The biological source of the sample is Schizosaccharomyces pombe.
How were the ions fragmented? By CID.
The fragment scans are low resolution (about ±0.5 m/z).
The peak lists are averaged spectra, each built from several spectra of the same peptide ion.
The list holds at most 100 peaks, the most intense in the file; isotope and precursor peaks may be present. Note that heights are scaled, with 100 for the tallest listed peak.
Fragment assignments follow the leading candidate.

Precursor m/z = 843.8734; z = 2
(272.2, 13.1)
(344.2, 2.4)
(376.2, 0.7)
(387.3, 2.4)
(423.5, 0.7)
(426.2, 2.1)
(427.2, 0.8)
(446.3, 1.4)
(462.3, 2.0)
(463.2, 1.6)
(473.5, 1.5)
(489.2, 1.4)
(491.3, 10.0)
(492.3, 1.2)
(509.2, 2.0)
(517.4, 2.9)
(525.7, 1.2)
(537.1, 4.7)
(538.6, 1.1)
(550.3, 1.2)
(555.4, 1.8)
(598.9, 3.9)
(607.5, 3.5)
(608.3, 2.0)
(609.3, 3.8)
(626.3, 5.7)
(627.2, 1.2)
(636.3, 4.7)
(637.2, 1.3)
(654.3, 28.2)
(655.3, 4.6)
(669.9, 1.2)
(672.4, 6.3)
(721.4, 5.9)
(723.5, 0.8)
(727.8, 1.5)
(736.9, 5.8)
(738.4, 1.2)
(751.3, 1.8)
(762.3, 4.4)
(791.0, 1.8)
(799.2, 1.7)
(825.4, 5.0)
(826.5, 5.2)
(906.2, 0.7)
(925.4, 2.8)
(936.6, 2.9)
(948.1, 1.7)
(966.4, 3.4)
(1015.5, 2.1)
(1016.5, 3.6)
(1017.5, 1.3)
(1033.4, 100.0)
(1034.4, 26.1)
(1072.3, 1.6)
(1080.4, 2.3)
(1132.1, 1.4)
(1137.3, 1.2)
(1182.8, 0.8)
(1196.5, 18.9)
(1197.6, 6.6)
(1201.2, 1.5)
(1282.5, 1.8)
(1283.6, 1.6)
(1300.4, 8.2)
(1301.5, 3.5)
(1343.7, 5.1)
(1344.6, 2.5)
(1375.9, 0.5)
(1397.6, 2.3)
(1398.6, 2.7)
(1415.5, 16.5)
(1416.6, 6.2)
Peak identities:
m/z 272.2: y2 +PR
m/z 387.3: y3 +D
m/z 607.5: y5 +GY
m/z 721.4: y6 +N
m/z 936.6: y8 +SQ
m/z 1033.4: y9 +P
m/z 517.4: y9++
m/z 1196.5: y10 +Y
m/z 598.9: y10++
m/z 1343.7: y11 +F
m/z 672.4: y11++
m/z 736.9: y12++ +E
m/z 344.2: b3 +DVE
m/z 491.3: b4 +F
m/z 654.3: b5 +Y
m/z 966.4: b8 +PSQ
m/z 1080.4: b9 +N
m/z 1300.4: b11 +GY
m/z 1415.5: b12 +D
m/z 1015.5: y9-H2O
m/z 1016.5: y9-NH3
m/z 636.3: b5-H2O
m/z 1397.6: b12-H2O
m/z 1398.6: b12-NH3
m/z 626.3: a5
m/z 492.3: b4 isotope
m/z 637.2: b5-H2O isotope
m/z 655.3: b5 isotope
m/z 1017.5: y9-NH3 isotope
m/z 1034.4: y9 isotope
m/z 1197.6: y10 isotope
m/z 1301.5: b11 isotope
m/z 1344.6: y11 isotope
m/z 1416.6: b12 isotope
Sequences that fit:
1. DVEFYPSQNGYDPR (99%)
Modified residues: none; Elemental formula: C75H103N19O26; From protein: Acetyl-CoA carboxylase (cut6, P78820); Organism: Schizosaccharomyces pombe; Order not shown by the fragments: D1-V2, S7-Q8, G10-Y11, P13-R14